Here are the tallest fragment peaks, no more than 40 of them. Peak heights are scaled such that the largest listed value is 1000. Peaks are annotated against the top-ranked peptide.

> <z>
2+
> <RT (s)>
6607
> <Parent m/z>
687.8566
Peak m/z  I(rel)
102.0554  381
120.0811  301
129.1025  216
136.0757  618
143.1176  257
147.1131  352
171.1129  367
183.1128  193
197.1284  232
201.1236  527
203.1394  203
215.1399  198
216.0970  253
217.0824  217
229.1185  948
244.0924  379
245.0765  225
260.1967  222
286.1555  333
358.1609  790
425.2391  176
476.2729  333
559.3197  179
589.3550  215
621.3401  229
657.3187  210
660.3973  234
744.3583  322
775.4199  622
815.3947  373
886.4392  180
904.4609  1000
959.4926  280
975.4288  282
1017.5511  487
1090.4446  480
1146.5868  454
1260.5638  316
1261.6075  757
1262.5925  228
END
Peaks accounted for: 904.4609 y8+, 229.1185 b2+, 358.1609 b3+, 1261.6075 y11+, 775.4199 y7+, 201.1236 a2+, 1017.5511 y9+, 1146.5868 y10+, 102.0554 immonium E, 147.1131 y1+, 476.2729 y4+, 660.3973 y6+, 245.0765 DE internal, 260.1967 y2+, 217.0824 SE internal, 129.1025 y1-H2O+, 589.3550 y5+
Peptide: IDELEDALSELK
How sure: near certain, 99%
Runners-up: none
PTMs: none
Formula: C59H99N13O24
Explained intensity: 55%
Backbone bonds with an ion: 10 of 11
Precursor neutral mass: 1373.699 Da
Order taken from the database: S9-E10

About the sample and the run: Digested with trypsin. MS/MS fragmentation: HCD.